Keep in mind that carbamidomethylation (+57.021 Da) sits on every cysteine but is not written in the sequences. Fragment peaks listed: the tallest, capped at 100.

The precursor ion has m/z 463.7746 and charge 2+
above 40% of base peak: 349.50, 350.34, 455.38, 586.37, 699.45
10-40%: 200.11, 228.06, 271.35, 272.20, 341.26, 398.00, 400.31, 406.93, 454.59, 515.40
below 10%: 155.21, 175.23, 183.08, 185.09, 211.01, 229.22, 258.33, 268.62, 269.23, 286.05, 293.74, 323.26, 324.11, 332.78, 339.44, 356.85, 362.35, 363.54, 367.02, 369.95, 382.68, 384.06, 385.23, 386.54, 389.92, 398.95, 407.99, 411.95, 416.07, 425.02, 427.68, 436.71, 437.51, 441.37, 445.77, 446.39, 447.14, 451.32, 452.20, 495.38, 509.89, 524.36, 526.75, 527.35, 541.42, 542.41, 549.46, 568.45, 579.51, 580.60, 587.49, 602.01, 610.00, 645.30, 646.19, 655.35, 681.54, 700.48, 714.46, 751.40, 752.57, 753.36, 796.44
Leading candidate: NILADKPR
Estimated probability: 0.99
Elemental formula: C40H71N13O12 | Bonds covered: 7 of 7 | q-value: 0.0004 | Residues the ladder does not order: none
Fragment assignments: y1 +R = 175.23, y2 +P = 272.20, y3 +K = 400.31, y4 +D = 515.40, y5 +A = 586.37, y5^2 = 293.74, y6 +L = 699.45, y7^2 +I = 406.93, b2 +NI = 228.06, b3 +L = 341.26, b5 +AD = 527.35, y7-H2O^2 = 398.00, b3-H2O = 323.26, a2 = 200.11, parent-H2O^2 = 454.59, y5 13C = 587.49, y6 13C = 700.48

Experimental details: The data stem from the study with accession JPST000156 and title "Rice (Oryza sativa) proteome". The analysed material came from Oryza sativa. Experimental condition: material: undifferentiated cultured cells; extract: tryptic digest. Digestion enzyme: trypsin. Instrument for these spectra: LTQ Orbitrap. Fragments were measured at unit resolution, so match them within 0.5 m/z.